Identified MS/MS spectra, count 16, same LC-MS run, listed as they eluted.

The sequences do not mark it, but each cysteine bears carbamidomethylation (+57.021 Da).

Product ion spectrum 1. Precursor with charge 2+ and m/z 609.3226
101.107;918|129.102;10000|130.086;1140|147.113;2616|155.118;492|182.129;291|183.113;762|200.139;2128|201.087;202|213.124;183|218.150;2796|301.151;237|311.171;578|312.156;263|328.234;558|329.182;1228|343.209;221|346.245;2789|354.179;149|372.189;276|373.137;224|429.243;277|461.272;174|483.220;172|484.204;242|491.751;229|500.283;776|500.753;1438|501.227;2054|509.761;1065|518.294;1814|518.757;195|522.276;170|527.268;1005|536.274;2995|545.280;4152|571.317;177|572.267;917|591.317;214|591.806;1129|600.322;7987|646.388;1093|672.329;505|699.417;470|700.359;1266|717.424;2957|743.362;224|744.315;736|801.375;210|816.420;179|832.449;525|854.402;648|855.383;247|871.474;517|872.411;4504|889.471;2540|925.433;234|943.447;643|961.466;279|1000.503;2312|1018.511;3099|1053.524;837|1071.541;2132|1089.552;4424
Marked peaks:
ion	m/z
y1	147.113
y2	218.150
y3	346.245
y4	461.272
y5	518.294
y6	646.388
y7	717.424
y8	832.449
y9	889.471
y10	1018.511
y10(2+)	509.761
y11	1089.552
y11(2+)	545.280
b2	200.139
b3	329.182
b5	501.227
b6	572.267
b7	700.359
b9	872.411
b10	1000.503
b10(2+)	500.753
b11	1071.541
b11(2+)	536.274
y1-H2O	129.102
y1-NH3	130.086
y3-H2O	328.234
y5-H2O	500.283
y7-H2O	699.417
b2-H2O	182.129
b2-NH3	183.113
b3-H2O	311.171
b3-NH3	312.156
b5-H2O	483.220
b5-NH3	484.204
b9-H2O	854.402
b9-NH3	855.383
b10-H2O(2+)	491.751
b11-H2O	1053.524
b11-H2O(2+)	527.268
a1	101.107
precursor-H2O(2+)	600.322
internal AE	201.087
internal KGD	301.151
internal GDAK	372.189
internal AEGD	373.137
internal KGDK	429.243
Shortlist:
- KAEGDAKGDKAK | very likely
Intensity explained: 92%
Protein: Non-histone chromosomal protein HMG-17 (HMGN2, P05204)
Protein positions: 5-16

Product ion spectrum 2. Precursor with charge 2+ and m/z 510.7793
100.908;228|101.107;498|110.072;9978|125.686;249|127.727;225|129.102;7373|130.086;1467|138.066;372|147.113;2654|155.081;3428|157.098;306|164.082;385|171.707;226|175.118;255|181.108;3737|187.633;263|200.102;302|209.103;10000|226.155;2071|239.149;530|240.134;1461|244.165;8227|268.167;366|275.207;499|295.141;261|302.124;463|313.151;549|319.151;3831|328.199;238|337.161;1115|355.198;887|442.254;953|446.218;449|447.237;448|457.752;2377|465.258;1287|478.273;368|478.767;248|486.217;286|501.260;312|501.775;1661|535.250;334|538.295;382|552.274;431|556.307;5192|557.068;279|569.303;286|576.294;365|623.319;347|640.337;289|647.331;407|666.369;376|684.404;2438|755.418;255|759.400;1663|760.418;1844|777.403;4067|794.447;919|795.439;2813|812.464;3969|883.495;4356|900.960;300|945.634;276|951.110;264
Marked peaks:
ion	m/z
y1	147.113
y2	244.165
y5	556.307
y6	684.404
y7	812.464
y8	883.495
y8(2+)	442.254
b2	209.103
b3	337.161
b4	465.258
b7	777.403
y1-H2O	129.102
y1-NH3	130.086
y2-H2O	226.155
y3-NH3	355.198
y5-H2O	538.295
y7-H2O	794.447
y7-NH3	795.439
b3-H2O	319.151
b7-H2O	759.400
a2	181.108
precursor-H2O(2+)	501.775
internal AQ	200.102
internal PSQ-H2O	295.141
internal PSQ	313.151
internal AQK	328.199
imm. K	101.107
imm. H	110.072
Shortlist:
- HAQKPSQPK | near certain
Intensity explained: 81%
Protein: Probable RNA-binding protein 19 (RBM19, Q9Y4C8)
Protein positions: 92-100

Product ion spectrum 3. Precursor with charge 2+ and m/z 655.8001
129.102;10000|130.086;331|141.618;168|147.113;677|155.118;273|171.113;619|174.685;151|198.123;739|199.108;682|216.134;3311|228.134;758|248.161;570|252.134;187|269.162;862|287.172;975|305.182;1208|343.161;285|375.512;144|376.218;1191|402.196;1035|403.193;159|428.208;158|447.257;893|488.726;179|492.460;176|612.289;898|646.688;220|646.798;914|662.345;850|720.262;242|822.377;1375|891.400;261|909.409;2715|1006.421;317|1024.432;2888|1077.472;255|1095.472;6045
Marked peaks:
ion	m/z
y1	147.113
y2	248.161
y3	305.182
y4	376.218
y5	447.257
y7	662.345
y8	822.377
y9	909.409
y10	1024.432
y11	1095.472
y12(2+)	612.289
b2	216.134
b3	287.172
b4	402.196
b10	1006.421
y1-H2O	129.102
y1-NH3	130.086
y9-H2O	891.400
y11-H2O	1077.472
b2-H2O	198.123
b2-NH3	199.108
b3-H2O	269.162
precursor-H2O(2+)	646.798
Shortlist:
- SKADSCSQAAGTK | near certain
Intensity explained: 91%
Protein: Splicing factor, arginine/serine-rich 19 (SCAF1, Q9H7N4)
Protein positions: 945-957

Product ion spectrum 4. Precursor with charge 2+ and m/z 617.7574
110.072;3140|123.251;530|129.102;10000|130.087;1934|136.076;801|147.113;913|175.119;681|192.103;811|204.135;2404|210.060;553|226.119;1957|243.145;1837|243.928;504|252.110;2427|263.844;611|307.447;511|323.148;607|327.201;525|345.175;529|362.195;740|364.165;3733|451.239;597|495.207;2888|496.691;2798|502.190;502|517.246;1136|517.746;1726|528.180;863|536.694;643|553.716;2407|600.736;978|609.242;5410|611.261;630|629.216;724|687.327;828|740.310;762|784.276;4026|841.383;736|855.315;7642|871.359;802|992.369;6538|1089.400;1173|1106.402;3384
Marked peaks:
ion	m/z
y1	147.113
y2	204.135
y3	364.165
y4	495.207
y6	784.276
y7	855.315
y8	992.369
y8(2+)	496.691
y9	1106.402
y9(2+)	553.716
b2	243.145
b4	451.239
b5	611.261
b6	740.310
b7	871.359
y1-H2O	129.102
y1-NH3	130.087
y9-NH3	1089.400
b2-NH3	226.119
b3-H2O	362.195
precursor-NH3(2+)	609.242
internal NH	252.110
internal NHA	323.148
imm. H	110.072
Shortlist:
- KNHACEMCGK | near certain
Intensity explained: 83%

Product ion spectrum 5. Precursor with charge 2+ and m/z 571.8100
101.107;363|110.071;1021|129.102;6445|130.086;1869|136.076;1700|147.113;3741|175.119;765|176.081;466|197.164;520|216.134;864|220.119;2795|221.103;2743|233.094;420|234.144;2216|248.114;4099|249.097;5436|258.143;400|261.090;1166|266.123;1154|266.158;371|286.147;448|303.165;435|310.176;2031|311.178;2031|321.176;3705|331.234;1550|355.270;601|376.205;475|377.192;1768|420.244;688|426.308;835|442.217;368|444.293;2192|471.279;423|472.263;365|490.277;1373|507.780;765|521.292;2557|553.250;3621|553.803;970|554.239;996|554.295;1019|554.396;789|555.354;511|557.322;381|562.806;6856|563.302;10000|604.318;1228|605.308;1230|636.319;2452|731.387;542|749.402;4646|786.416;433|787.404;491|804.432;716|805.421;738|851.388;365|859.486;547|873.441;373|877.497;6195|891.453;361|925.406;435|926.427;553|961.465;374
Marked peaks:
ion	m/z
y1	147.113
y2	234.144
y3	321.176
y4	420.244
y5	521.292
y6	636.319
y7	749.402
y8	877.497
y9(2+)	507.780
b2	266.123
y1-H2O	129.102
y1-NH3	130.086
y2-H2O	216.134
y3-H2O	303.165
y7-H2O	731.387
y8-H2O	859.486
b2-H2O	248.114
b2-NH3	249.097
b3-H2O	376.205
b3-NH3	377.192
b4-NH3	490.277
b5-H2O	604.318
b5-NH3	605.308
b7-H2O	804.432
b7-NH3	805.421
precursor-H2O(2+)	562.806
precursor-NH3(2+)	563.302
imm. K	101.107
imm. H	110.071
Shortlist:
- QHKLDTVSSK | near certain
Intensity explained: 69%
Protein: DNA repair protein RAD50 (RAD50, Q92878)
Protein positions: 836-845

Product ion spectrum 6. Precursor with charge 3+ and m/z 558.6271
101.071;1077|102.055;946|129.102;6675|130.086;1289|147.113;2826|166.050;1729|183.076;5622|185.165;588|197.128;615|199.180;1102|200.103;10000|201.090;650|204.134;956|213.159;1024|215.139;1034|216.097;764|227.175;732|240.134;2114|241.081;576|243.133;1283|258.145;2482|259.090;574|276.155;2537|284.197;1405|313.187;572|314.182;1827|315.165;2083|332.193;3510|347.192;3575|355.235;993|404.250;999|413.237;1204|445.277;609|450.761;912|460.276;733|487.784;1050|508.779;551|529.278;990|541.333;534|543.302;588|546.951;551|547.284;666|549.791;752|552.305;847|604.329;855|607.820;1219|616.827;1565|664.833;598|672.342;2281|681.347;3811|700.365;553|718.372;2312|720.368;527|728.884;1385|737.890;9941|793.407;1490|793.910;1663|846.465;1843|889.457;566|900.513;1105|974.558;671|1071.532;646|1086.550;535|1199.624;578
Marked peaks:
ion	m/z
y1	147.113
y2	276.155
y3	404.250
y5	604.329
y6	718.372
y7	846.465
y8	974.558
y8(2+)	487.784
y9(2+)	552.305
y10(2+)	616.827
y11(2+)	681.347
y12(2+)	737.890
b2	200.103
b3	313.187
y1-H2O	129.102
y1-NH3	130.086
y2-H2O	258.145
y6-H2O	700.365
y9-H2O(2+)	543.302
y10-H2O(2+)	607.820
y11-H2O(2+)	672.342
y12-H2O(2+)	728.884
y13-NH3(2+)	793.407
b2-NH3	183.076
internal IE-CO	215.139
internal EE-H2O	241.081
internal IE	243.133
internal EE	259.090
internal KNA	314.182
imm. Q	101.071
imm. E	102.055
y13-NH3(2+) M+1	793.910
Shortlist:
- AQIEEEKKNAEKEK | near certain
Intensity explained: 68%
Protein: N-alpha-acetyltransferase 15, NatA auxiliary subunit (NAA15, Q9BXJ9)
Protein positions: 606-619

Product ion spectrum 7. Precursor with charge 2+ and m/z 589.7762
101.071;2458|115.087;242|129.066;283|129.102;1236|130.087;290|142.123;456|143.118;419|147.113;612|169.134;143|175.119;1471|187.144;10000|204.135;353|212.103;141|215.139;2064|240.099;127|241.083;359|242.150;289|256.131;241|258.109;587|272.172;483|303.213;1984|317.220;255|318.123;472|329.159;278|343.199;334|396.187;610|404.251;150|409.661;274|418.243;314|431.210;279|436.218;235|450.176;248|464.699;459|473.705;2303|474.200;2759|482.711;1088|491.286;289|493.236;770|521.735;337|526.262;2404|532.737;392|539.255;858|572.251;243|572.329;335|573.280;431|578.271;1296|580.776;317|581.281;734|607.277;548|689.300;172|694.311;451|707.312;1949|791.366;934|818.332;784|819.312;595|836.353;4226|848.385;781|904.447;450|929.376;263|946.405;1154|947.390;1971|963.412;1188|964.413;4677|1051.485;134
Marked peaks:
ion	m/z
y1	147.113
y2	303.213
y3	418.243
y4	578.271
y5	707.312
y6	836.353
y7	964.413
y7(2+)	482.711
y8(2+)	539.255
b2	215.139
b3	343.199
y1-H2O	129.102
y1-NH3	130.087
y5-H2O	689.300
y7-H2O	946.405
y7-NH3	947.390
y7-H2O(2+)	473.705
y7-NH3(2+)	474.200
a2	187.144
precursor-H2O(2+)	580.776
internal QE-H2O	240.099
internal LQ	242.150
internal QE	258.109
imm. Q	101.071
Shortlist:
- TLQEECDRK | near certain
Intensity explained: 68%
Protein: Mediator of RNA polymerase II transcription subunit 22 (MED22, Q15528)
Protein positions: 107-115

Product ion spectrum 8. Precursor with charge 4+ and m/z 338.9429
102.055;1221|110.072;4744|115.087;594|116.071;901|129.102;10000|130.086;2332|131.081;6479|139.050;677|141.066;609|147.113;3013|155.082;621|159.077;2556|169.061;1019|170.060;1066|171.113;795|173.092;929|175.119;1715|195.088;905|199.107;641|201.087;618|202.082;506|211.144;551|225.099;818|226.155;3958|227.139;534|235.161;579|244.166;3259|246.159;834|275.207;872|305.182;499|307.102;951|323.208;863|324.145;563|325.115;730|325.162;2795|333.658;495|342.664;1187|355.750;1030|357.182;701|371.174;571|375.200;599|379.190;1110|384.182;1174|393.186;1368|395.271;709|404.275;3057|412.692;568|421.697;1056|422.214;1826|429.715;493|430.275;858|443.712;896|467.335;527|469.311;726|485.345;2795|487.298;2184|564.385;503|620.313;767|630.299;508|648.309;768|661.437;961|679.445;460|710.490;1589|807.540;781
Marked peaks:
ion	m/z
y1	147.113
y2	275.207
y4	485.345
y6	710.490
y6(2+)	355.750
y7	807.540
y7(2+)	404.275
b2	159.077
y1-H2O	129.102
y1-NH3	130.086
y4-H2O	467.335
b2-H2O	141.066
a2	131.081
internal PPK	323.208
internal PKPLK	564.385
internal PPKPLK	661.437
imm. E	102.055
Shortlist:
- SAEGSNPPKPLKK | near certain
Intensity explained: 44%
Protein: Retinoblastoma-associated protein (RB1, P06400)
Protein positions: 862-874

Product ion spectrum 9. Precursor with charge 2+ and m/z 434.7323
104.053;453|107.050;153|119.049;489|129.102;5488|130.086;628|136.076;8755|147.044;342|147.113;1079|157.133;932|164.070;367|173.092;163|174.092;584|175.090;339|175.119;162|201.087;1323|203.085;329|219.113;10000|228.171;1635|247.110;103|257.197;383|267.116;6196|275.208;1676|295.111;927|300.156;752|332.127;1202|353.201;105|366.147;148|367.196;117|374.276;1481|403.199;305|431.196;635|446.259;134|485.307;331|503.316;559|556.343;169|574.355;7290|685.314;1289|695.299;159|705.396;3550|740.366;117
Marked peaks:
ion	m/z
y1	147.113
y2	275.208
y3	374.276
y4	503.316
y5	574.355
y6	705.396
y6(2+)	353.201
b2	295.111
b3	366.147
y1-H2O	129.102
y1-NH3	130.086
y2-H2O	257.197
y4-H2O	485.307
y5-H2O	556.343
a2	267.116
internal AE-CO	173.092
internal MA-CO	175.090
internal AE	201.087
internal MA	203.085
internal VK	228.171
internal AEV	300.156
internal MAE	332.127
internal MAEV	431.196
imm. M	104.053
imm. Y	136.076
Shortlist:
- YMAEVKK | near certain
Intensity explained: 75%
Protein: Telomerase RNA component interacting RNase (TRIR, Q9BQ61)
Protein positions: 153-159

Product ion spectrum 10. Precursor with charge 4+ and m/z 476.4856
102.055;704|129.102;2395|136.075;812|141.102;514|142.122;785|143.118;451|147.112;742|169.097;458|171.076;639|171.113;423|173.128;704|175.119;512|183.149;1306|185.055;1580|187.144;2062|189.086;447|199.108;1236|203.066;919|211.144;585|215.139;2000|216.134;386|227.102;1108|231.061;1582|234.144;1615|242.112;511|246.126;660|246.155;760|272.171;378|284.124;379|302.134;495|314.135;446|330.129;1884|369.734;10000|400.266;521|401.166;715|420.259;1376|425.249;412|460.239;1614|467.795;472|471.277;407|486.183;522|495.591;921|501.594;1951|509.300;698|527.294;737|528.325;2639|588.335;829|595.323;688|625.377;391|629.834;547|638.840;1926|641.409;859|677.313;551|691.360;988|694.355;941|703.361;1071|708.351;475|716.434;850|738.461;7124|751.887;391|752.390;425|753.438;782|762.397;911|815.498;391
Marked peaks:
ion	m/z
y1	147.112
y2	234.144
y4	460.239
y5	588.335
y6	716.434
y7	815.498
y9(2+)	509.300
y11(2+)	595.323
y12(2+)	638.840
y13(2+)	703.361
y14(2+)	751.887
y14(3+)	501.594
b2	231.061
b3	330.129
b4	401.166
y1-H2O	129.102
y2-H2O	216.134
y12-H2O(2+)	629.834
y13-H2O(2+)	694.355
a2	203.066
a3	302.134
internal PES	314.135
internal PESGD	486.183
imm. E	102.055
y14(2+) M+1	752.390
Shortlist:
- DDVAPESGDTTVKKPESK | near certain
Intensity explained: 34%
Protein: Ribosomal L1 domain-containing protein 1 (RSL1D1, O76021)
Protein positions: 319-336

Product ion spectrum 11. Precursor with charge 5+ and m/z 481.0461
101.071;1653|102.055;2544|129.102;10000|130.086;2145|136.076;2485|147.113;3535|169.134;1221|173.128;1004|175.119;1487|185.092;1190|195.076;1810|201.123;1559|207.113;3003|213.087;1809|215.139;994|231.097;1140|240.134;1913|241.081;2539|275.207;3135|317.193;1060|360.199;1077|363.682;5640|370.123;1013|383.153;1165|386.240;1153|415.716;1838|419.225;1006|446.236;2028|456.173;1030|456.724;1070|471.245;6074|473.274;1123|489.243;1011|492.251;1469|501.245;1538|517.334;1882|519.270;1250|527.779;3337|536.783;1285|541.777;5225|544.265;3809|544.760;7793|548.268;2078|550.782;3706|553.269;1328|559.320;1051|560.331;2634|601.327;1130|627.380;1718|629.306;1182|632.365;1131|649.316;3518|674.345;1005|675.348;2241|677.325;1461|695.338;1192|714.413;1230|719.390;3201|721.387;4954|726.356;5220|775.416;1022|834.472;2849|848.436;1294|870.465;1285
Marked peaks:
ion	m/z
y1	147.113
y2	275.207
y4	517.334
y5	632.365
y6	719.390
y6(2+)	360.199
y7	848.436
y8(2+)	489.243
y9(2+)	553.269
b2	231.097
b10(2+)	550.782
y1-H2O	129.102
y1-NH3	130.086
y3-H2O	386.240
y7-H2O(2+)	415.716
y9-H2O(2+)	544.265
y9-NH3(2+)	544.760
b2-H2O	213.087
b4-H2O	456.173
b8-H2O(2+)	456.724
b10-H2O(2+)	541.777
a1	102.055
imm. Q	101.071
Shortlist:
- ETDQKKEAVAPVQEESDLEKK | near certain
Intensity explained: 43%
Protein: Cytoplasmic dynein 1 intermediate chain 2 (DYNC1I2, Q13409)
Protein positions: 36-56

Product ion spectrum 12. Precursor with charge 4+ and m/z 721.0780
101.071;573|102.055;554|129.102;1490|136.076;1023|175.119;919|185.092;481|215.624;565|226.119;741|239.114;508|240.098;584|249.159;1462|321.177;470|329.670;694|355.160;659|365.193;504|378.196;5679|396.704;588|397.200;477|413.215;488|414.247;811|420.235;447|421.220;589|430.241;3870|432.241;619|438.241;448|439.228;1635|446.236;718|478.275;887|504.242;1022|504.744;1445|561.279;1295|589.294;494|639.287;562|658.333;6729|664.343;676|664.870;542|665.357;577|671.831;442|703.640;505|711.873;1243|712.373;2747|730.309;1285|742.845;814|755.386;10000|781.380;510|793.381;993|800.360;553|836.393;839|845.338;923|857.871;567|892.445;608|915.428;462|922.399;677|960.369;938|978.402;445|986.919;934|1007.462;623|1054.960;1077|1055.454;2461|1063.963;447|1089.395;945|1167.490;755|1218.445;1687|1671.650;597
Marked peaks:
ion	m/z
y1	175.119
y4	430.241
y4(2+)	215.624
y5	561.279
y6	658.333
y6(2+)	329.670
y7	755.386
y7(2+)	378.196
y15(2+)	742.845
y16(2+)	800.360
y17(2+)	857.871
y18(2+)	922.399
y19(2+)	986.919
b20(2+)	1063.963
y4-NH3	413.215
y19-NH3(2+)	978.402
b2-H2O	239.114
b2-NH3	240.098
b4-H2O	438.241
b4-NH3	439.228
b6-NH3	664.343
b7-NH3	793.381
b7-H2O(2+)	396.704
b8-NH3	892.445
b8-H2O(2+)	446.236
b20-H2O(2+)	1054.960
b20-NH3(2+)	1055.454
a1	101.071
internal PQ	226.119
internal PQE	355.160
imm. E	102.055
Shortlist:
- QQKAPQEVEEDDGRSGAGEDPPMPASR | very likely
Intensity explained: 63%
Protein: Transforming acidic coiled-coil-containing protein 3 (TACC3, Q9Y6A5)
Protein positions: 374-400

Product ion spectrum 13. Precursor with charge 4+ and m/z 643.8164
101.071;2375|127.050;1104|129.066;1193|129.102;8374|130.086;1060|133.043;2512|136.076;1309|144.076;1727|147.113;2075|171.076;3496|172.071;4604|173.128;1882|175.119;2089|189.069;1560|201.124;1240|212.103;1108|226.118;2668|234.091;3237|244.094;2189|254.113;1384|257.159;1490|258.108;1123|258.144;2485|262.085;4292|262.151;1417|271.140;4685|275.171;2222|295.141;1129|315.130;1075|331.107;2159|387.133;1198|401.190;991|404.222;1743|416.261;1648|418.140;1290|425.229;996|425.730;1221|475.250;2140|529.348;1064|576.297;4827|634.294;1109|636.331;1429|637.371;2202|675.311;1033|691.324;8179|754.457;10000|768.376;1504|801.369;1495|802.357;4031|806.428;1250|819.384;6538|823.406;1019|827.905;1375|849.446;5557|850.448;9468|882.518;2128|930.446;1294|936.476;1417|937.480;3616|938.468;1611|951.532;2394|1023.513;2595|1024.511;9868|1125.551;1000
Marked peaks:
ion	m/z
y1	147.113
y2	275.171
y4	475.250
y5	576.297
y6	691.324
y7	819.384
y16(2+)	930.446
b2	172.071
b3	271.140
b15(2+)	827.905
y1-H2O	129.102
y1-NH3	130.086
y2-H2O	257.159
y2-NH3	258.144
y7-H2O	801.369
y7-NH3	802.357
y7-H2O(2+)	401.190
b3-NH3	254.113
a2	144.076
internal NEA	315.130
imm. Q	101.071
Shortlist:
- NGVNEAKIDEIKNDNVQDTAEQK | near certain
Intensity explained: 38%
Protein: Tumor necrosis factor receptor superfamily member 6 (FAS, P25445)
Protein positions: 252-274

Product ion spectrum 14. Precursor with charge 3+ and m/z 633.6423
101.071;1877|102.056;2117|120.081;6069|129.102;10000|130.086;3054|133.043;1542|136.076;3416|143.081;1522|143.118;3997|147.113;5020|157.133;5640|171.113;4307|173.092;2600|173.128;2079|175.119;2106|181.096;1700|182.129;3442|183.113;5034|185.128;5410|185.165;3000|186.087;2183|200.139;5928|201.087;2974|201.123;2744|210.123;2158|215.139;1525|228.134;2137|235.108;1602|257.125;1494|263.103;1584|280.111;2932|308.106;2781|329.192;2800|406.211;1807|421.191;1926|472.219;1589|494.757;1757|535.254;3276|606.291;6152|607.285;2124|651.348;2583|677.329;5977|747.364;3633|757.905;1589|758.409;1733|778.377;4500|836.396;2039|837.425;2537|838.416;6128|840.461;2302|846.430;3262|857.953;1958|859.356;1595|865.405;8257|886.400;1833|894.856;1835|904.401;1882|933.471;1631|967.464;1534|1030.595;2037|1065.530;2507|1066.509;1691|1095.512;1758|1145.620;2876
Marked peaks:
ion	m/z
y1	147.113
y3	406.211
y4	535.254
y5	606.291
y6	677.329
y7	778.377
y8	865.405
y10	1065.530
y15(2+)	836.396
b2	228.134
b14(2+)	747.364
y1-H2O	129.102
y1-NH3	130.086
b2-H2O	210.123
b4-H2O	472.219
b8-NH3	904.401
a1	101.071
a2	200.139
imm. E	102.056
imm. F	120.081
imm. C(cam)	133.043
Shortlist:
- QVFDSKESLSTAAECVK | near certain
Intensity explained: 42%
Protein: Exocyst complex component 8 (EXOC8, Q8IYI6)
Protein positions: 507-523

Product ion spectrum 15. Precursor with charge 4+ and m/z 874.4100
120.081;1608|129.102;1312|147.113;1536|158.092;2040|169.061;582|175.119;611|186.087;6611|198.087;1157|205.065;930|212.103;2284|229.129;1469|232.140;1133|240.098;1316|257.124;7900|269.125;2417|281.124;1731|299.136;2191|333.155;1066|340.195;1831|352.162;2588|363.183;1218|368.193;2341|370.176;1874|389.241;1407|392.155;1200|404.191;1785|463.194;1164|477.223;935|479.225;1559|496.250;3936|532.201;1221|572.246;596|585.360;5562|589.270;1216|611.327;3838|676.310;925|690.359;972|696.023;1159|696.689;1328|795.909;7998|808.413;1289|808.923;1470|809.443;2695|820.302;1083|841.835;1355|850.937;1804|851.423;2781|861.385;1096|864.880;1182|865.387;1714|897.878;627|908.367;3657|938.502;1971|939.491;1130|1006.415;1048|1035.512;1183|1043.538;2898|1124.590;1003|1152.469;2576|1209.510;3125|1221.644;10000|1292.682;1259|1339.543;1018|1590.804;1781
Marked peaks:
ion	m/z
y1	147.113
y3	389.241
y5	585.360
y7	809.443
y8	938.502
y10	1124.590
y11	1221.644
y11(2+)	611.327
y12	1292.682
y13(2+)	690.359
y15	1590.804
y15(2+)	795.909
y20(2+)	1043.538
y20(3+)	696.023
b2	186.087
b3	257.124
b4	404.191
b6	589.270
b7	676.310
b10	861.385
y1-H2O	129.102
y16-H2O(2+)	850.937
y16-NH3(2+)	851.423
b2-NH3	169.061
b3-NH3	240.098
b6-NH3	572.246
a2	158.092
a3	229.129
internal PN	212.103
internal PGN	269.125
internal NSP-H2O	281.124
internal NSP	299.136
internal FGQ	333.155
internal PGNV	368.193
internal PGNVQ	496.250
imm. F	120.081
Shortlist:
- NAAFGQSGGAGSDSNSPGNVQPNSAPSVESHPVLEK via the M+1 peak | very likely
Intensity explained: 69%
Protein: YTH domain-containing family protein 1 (YTHDF1, Q9BYJ9)
Protein positions: 335-370

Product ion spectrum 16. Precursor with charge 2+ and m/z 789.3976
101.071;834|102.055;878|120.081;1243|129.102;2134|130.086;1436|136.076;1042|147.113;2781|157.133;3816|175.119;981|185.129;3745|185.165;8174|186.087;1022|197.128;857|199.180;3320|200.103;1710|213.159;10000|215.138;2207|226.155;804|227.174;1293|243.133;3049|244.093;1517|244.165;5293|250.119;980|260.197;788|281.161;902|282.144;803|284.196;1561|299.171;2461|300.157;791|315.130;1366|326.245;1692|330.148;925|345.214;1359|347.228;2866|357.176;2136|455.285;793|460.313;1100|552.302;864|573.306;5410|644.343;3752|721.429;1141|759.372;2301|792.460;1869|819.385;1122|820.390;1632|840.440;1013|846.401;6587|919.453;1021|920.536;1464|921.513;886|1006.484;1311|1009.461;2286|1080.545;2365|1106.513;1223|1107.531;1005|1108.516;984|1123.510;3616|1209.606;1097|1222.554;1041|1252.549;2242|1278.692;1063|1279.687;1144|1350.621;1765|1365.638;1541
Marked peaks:
ion	m/z
y1	147.113
y2	244.165
y3	345.214
y5	573.306
y6	644.343
y7	759.372
y8	846.401
y9	1009.461
y10	1123.510
y11	1252.549
y12	1365.638
b2	213.159
b3	326.245
b4	455.285
y1-H2O	129.102
y1-NH3	130.086
y2-H2O	226.155
b5-NH3	552.302
a2	185.165
internal LE-CO	215.138
internal LE	243.133
internal EN	244.093
internal PMT	330.148
internal LEN	357.176
imm. E	102.055
imm. Y	136.076
Shortlist:
- LVLENYSDAPMTPK | near certain
Intensity explained: 57%
Protein: Polycomb group protein ASXL1 (ASXL1, Q8IXJ9)
Protein positions: 19-32

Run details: Sample organism: Homo sapiens. Recorded for this sample: material: cell line; strain: PEO4. enzyme=trypsin. For these spectra the fragmentation method was HCD.